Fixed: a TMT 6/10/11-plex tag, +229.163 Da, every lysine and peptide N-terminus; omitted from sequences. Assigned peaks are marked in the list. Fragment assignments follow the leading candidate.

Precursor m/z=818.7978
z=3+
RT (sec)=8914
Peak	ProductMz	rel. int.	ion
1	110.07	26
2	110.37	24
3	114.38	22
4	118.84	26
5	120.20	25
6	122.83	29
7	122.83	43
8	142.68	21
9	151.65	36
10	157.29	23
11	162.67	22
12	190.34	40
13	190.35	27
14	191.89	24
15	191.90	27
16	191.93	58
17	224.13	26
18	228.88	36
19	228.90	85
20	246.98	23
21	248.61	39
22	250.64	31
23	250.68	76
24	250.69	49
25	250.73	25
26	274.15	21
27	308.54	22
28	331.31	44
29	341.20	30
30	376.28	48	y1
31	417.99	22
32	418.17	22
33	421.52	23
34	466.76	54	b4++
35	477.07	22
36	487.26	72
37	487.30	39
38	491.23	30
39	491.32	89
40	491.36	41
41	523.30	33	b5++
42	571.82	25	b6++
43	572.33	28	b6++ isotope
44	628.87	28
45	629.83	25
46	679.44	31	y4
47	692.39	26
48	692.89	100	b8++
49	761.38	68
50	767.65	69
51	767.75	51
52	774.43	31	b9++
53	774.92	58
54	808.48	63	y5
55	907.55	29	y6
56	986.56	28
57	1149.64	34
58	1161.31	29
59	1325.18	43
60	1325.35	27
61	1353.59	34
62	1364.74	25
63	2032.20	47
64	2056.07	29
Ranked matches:
1. KDDDLPLEYVEGFVK (0.99)
Modified residues: only the fixed ones
Chemical formula: C105[13C]12H183N20[15N]3O33
Precursor mass error: +2.2 ppm
Matched intensity: 18%
Bond coverage: 8 of 14
Neutral mass: 2453.372 Da

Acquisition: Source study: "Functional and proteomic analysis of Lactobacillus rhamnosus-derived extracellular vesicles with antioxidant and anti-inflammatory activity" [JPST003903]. Species: Lacticaseibacillus rhamnosus. Recorded for this sample: strain: BS-Pro-8 (KCTC 15876BP); material: bacterial vesicles (extracellular vesicles and cell-derived vesicles, pooled); method: TMT 6-plex, nano-LC C18, Orbitrap Exploris 480; tmt channels: extracellular vesicles and cell-derived vesicles. The digest was prepared with trypsin. Fragmented using HCD.